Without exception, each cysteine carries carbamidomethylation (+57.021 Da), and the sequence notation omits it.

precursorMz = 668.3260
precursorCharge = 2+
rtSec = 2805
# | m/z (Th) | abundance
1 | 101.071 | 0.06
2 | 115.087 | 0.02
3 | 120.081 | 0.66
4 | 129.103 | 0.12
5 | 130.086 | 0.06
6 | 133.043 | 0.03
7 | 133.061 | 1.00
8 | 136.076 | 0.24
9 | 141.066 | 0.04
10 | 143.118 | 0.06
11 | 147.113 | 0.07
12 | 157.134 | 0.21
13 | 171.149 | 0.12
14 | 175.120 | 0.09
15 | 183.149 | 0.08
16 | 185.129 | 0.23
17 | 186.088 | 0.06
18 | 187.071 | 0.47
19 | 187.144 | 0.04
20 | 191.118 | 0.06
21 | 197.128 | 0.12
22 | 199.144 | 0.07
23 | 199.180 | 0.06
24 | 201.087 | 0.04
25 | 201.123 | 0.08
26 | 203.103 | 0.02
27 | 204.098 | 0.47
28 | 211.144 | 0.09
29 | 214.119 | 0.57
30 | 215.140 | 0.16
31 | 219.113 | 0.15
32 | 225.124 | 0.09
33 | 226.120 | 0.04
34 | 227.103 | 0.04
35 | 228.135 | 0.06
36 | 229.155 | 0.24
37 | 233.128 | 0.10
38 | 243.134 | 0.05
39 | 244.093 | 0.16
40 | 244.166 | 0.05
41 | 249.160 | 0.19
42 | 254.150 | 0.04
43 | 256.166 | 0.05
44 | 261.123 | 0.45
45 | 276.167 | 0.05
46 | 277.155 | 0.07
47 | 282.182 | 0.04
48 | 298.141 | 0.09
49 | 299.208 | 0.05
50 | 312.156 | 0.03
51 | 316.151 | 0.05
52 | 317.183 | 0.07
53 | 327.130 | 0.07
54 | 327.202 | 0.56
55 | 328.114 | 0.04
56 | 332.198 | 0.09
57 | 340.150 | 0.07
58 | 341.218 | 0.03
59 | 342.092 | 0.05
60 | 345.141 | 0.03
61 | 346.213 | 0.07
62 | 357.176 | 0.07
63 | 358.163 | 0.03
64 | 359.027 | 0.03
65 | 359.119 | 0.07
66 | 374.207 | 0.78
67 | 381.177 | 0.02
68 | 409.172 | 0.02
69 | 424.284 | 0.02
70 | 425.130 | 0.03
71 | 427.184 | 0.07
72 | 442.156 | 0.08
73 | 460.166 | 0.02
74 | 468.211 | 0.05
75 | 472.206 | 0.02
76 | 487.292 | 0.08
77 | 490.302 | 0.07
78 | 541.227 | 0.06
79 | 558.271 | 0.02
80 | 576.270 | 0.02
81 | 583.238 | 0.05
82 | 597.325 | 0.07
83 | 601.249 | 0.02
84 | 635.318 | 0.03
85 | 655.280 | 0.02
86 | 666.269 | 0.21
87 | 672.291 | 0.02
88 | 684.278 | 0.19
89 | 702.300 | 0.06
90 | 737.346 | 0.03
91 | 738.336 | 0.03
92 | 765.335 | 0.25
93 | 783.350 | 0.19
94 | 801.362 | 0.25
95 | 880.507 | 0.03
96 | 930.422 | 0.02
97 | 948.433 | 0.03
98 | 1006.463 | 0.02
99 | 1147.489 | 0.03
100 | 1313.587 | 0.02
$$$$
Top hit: ELDQDTVFALAN
Probability: 99%
Modified residues: none | Elemental formula: C58H90N14O22 | Theoretical neutral mass: 1334.6354 Da
Identified fragments: imm(Q) (101.071); imm(F) (120.081); y1 (133.061); y2-H2O (186.088); y2-NH3 (187.071); y2 (204.098); a2 (215.140); b2-H2O (225.124); b2 (243.134); internal ALA (256.166); internal DTV-H2O (298.141); internal DTV (316.151); y3 (317.183); internal QDT-H2O (327.130); internal FAL (332.198); b3-H2O (340.150); internal QDT (345.141); internal LDQ (357.176); b3 (358.163); internal DQD (359.119); internal DQDT (460.166); b4-H2O (468.211); internal LDQD (472.206); b5-H2O (583.238); b5 (601.249); b6-H2O (684.278); b6 (702.300); b7-H2O (783.350); b7 (801.362); b8-H2O (930.422); b8 (948.433)

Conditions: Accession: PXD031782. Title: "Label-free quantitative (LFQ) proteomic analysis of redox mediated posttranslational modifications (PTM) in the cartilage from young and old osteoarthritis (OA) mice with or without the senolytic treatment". Taxonomy: Mus musculus. Experimental condition: strain: C57BL/6; material: knee joint cartilage; health: osteoarthritis (anterior cruciate ligament transection). The sample was digested using trypsin. Data were collected on Q Exactive HF.